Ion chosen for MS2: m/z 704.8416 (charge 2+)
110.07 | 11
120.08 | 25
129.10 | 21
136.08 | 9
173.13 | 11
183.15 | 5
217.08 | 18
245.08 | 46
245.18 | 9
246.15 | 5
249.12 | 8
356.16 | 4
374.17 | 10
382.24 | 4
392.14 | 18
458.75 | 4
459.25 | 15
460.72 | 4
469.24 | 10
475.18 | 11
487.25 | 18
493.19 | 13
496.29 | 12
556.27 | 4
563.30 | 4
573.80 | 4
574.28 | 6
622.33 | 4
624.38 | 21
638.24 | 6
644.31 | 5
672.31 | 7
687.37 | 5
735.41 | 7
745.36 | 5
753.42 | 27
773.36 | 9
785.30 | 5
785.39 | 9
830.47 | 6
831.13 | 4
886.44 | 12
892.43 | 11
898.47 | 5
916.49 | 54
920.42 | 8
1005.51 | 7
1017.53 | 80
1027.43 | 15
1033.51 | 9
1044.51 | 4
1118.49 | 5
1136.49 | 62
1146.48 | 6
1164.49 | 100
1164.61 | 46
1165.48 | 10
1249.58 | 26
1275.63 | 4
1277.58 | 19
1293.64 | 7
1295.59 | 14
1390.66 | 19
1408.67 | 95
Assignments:
245.18 → y2+
382.24 → y3+
496.29 → y5+
624.38 → y6+
753.42 → y7+
916.49 → y8+
458.75 → y8++
1017.53 → y9+
1164.61 → y10+
1293.64 → y11+
245.08 → b2+
392.14 → b3+
493.19 → b4+
785.30 → b6+
1027.43 → b9+
1164.49 → b10+
1277.58 → b11+
735.41 → y7-H2O+
898.47 → y8-H2O+
573.80 → y10-H2O++
1275.63 → y11-H2O+
475.18 → b4-H2O+
638.24 → b5-H2O+
1146.48 → b10-H2O+
217.08 → a2+
1136.49 → a10+
1249.58 → a11+
1408.67 → precursor+
249.12 → int(FT)
110.07 → imm. H
120.08 → imm. F
136.08 → imm. Y
Leading candidate: DEFTYEKGGHLI
Match confidence: confident
Formula: C64H93N15O21
Monoisotopic mass: 1407.6670 Da
Share of listed intensity explained: 74%
Cleavages seen: 10 of 11

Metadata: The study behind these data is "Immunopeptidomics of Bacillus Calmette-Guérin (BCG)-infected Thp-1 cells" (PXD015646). Experimental condition: organism: Homo sapiens infected with Mycobacterium bovis BCG; strain: THP-1; material: macrophage-like cells (PMA-differentiated); treatment: infection with BCG-GFP; extract: HLA class I-bound peptides (W6/32 immunoprecipitation); fraction: pooled even HPLC fractions. Take into account that no protease digestion was applied to these peptides. The instrument was Orbitrap Fusion Lumos.